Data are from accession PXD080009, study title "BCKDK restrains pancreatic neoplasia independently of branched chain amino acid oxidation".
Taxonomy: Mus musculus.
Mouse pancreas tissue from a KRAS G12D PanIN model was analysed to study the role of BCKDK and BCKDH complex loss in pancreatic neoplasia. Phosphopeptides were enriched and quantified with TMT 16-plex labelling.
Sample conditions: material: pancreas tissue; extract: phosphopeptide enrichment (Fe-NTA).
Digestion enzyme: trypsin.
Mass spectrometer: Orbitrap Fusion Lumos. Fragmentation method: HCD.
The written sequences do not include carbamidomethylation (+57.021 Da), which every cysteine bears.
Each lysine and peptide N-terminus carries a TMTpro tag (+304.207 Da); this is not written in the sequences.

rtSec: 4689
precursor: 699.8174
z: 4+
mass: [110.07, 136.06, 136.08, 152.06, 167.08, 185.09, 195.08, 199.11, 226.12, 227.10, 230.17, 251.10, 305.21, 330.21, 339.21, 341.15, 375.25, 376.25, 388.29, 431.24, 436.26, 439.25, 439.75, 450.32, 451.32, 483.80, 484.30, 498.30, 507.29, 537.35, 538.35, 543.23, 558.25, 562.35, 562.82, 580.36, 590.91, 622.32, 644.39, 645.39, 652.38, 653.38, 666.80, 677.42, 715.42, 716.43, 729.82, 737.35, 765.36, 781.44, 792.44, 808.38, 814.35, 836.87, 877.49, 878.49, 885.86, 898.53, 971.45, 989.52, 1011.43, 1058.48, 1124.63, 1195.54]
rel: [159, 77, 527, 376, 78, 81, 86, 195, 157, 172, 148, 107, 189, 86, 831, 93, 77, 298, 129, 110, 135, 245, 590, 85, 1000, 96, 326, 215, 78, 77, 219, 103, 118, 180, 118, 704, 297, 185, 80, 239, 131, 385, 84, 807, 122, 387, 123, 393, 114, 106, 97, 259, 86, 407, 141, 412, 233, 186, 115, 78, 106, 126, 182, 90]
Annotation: imm(H) (110.07) | imm(Y) (136.08) | internal PE-CO (199.11) | internal PE (227.10) | internal YS (251.10) | cleaved tag (305.21) | y3-H2O++ (330.21) | y3++ (339.21) | b1 (436.26) | y1 (451.32) | b2 (507.29) | y2-H2O (562.35) | y2 (580.36) | b13+++ (590.91) | b3 (622.32) | b9++ (666.80) | y3 (677.42) | b11-H3PO4++ (729.82) | b4 (737.35) | y4 (792.44) | b5 (808.38) | b13-H3PO4++ (836.87) | b13++ (885.86) | b6 (971.45) | b16-H3PO4++ (1011.43) | b7 (1058.48) | b8 (1195.54)
Sequence: MADDAYSHHS[+79.9663]GVDYADPEK
Estimated confidence: very high
Lower-ranked matches: none
Calculated monoisotopic mass: 2795.2395 Da | Explained intensity: 54% | Measured neutral mass: 2795.240 Da | Specificity: one end was not made by the enzyme